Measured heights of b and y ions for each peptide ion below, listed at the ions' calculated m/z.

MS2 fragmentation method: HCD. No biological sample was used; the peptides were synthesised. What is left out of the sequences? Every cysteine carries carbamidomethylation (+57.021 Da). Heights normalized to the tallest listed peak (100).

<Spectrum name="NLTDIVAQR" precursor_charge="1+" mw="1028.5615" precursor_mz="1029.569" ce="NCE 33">
<mz_values>175.12 228.13 303.18 329.18 374.21 444.21 473.28 557.29 586.37 656.36 701.39 727.40 802.44 855.46 915.53</mz_values>
<intensity_values>36 21 6 4 8 45 9 21 100 9 7 4 3 1 3</intensity_values>
<ion>"y1" "b2" "y2" "b3" "y3" "b4" "y4" "b5" "y5" "b6" "y6" "b7" "y7" "b8" "y8"</ion>
</Spectrum>

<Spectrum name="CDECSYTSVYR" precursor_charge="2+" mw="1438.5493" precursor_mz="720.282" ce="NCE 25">
<mz_values>175.12 276.06 338.18 405.11 437.25 524.28 565.14 625.33 652.17 788.39 875.43 1035.46 1164.50 1279.53</mz_values>
<intensity_values>19 67 41 75 11 53 17 71 7 53 100 89 65 16</intensity_values>
<ion>"y1" "b2" "y2" "b3" "y3" "y4" "b4" "y5" "b5" "y6" "y7" "y8" "y9" "y10"</ion>
</Spectrum>

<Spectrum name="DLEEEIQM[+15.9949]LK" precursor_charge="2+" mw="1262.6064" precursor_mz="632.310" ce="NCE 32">
<mz_values>147.11 229.12 260.20 358.16 407.23 487.20 535.29 616.25 648.37 777.42 906.46 1035.50</mz_values>
<intensity_values>44 100 17 24 32 15 41 7 46 56 73 66</intensity_values>
<ion>"y1" "b2" "y2" "b3" "y3" "b4" "y4" "b5" "y5" "y6" "y7" "y8"</ion>
</Spectrum>

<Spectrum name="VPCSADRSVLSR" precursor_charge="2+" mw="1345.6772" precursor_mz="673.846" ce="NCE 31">
<mz_values>175.12 197.13 262.15 357.16 359.22 375.24 452.25 474.30 495.77 515.23 561.34 575.79 624.31 630.26 717.44 786.36 873.39 972.46 1085.54 1172.57</mz_values>
<intensity_values>85 14 39 10 94 13 6 6 15 13 34 39 100 85 79 7 10 7 21 35</intensity_values>
<ion>"y1" "b2" "y2" "b3" "y6++" "y3" "y8++" "y4" "y9++" "b5" "y5" "y10++" "y11++" "b6" "y6" "b7" "b8" "b9" "b10" "b11"</ion>
</Spectrum>

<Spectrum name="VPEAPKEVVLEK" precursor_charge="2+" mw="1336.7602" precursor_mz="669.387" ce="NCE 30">
<mz_values>147.11 197.13 276.16 326.17 389.24 397.21 471.29 488.31 506.81 571.33 587.38 619.85 716.42 751.40 844.51 850.47 941.57 949.54 1012.60 1062.62 1141.65 1191.66 1238.70</mz_values>
<intensity_values>10 8 7 7 6 8 4 2 9 5 2 100 2 3 2 5 25 4 9 4 9 4 3</intensity_values>
<ion>"y1" "b2" "y2" "b3" "y3" "b4" "y8++" "y4" "y9++" "y10++" "y5" "y11++" "y6" "b7" "y7" "b8" "y8" "b9" "y9" "b10" "y10" "b11" "y11"</ion>
</Spectrum>

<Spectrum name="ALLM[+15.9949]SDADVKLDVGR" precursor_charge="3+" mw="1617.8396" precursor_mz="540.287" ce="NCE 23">
<mz_values>185.13 298.21 331.21 344.21 393.75 445.25 446.24 451.26 486.78 544.29 559.32 587.81 661.32 687.41 717.87 833.37</mz_values>
<intensity_values>40 13 6 4 30 8 4 1 6 6 6 44 73 1 100 4</intensity_values>
<ion>"b2" "b3" "y3" "y6++" "y7++" "b4" "y4" "y8++" "y9++" "y10++" "y5" "y11++" "y12++" "y6" "y13++" "b8"</ion>
</Spectrum>